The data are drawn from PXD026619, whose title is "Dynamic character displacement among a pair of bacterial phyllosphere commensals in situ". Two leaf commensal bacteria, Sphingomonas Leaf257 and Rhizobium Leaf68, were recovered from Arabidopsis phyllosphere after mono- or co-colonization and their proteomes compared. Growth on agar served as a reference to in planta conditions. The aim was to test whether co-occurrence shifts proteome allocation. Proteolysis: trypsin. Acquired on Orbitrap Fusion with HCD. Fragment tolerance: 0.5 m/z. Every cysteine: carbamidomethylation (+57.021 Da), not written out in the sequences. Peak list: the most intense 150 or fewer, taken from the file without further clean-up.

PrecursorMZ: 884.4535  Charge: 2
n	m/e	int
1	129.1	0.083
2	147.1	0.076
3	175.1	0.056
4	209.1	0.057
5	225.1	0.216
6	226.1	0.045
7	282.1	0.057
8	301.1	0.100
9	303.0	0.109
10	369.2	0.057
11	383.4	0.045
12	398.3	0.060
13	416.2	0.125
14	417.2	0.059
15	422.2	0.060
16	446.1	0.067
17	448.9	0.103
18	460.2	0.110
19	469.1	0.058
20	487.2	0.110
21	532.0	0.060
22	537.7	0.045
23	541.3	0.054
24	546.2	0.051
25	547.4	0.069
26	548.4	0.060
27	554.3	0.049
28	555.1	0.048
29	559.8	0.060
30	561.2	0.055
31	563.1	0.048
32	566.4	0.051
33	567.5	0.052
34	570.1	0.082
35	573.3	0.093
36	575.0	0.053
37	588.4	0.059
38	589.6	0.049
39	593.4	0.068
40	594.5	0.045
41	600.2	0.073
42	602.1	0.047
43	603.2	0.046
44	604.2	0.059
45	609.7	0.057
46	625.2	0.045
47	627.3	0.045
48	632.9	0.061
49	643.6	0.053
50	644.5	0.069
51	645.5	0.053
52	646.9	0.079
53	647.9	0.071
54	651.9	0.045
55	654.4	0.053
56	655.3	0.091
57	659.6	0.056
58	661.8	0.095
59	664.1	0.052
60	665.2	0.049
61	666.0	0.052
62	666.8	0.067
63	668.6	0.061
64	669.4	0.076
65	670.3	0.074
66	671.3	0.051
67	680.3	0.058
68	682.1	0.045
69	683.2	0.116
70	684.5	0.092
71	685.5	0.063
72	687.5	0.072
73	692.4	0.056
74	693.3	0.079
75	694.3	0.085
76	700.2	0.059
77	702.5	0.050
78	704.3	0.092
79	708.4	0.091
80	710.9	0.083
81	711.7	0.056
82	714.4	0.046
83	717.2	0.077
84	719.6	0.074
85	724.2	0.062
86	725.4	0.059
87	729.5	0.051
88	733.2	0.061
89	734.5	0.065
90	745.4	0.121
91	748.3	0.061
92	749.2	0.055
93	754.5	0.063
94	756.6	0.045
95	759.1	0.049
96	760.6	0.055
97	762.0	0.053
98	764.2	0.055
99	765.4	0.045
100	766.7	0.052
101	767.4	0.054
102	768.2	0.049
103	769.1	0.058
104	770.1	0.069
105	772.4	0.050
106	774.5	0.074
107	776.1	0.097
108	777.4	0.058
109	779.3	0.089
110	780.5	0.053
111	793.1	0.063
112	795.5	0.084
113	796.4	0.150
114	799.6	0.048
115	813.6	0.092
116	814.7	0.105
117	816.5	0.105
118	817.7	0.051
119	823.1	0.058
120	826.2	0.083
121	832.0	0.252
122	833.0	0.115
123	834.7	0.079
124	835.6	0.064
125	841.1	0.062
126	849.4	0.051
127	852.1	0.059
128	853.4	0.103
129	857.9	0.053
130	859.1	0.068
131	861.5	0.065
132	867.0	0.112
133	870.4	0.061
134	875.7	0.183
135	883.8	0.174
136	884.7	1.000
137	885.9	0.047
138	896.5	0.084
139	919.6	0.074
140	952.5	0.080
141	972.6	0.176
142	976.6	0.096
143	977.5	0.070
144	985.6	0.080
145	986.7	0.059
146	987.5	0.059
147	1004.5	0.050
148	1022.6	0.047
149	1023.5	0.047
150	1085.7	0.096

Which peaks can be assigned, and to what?
y1 147.1
y5 460.2
y6 573.3
y7 644.5
y8 745.4
y9 816.5
y11 972.6
y12 1085.7
b2 225.1
b3 282.1
b4 369.2
b6 554.3
b7 683.2
b8 796.4
b9 853.4
b10 952.5
y1-H2O 129.1
b5-H2O 422.2
b8-NH3 779.3
precursor-H2O 2+ 875.7
y9 M+1 817.7

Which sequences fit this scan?
SHGSANELGVATAIGNAAK
Estimated confidence: secure, 99%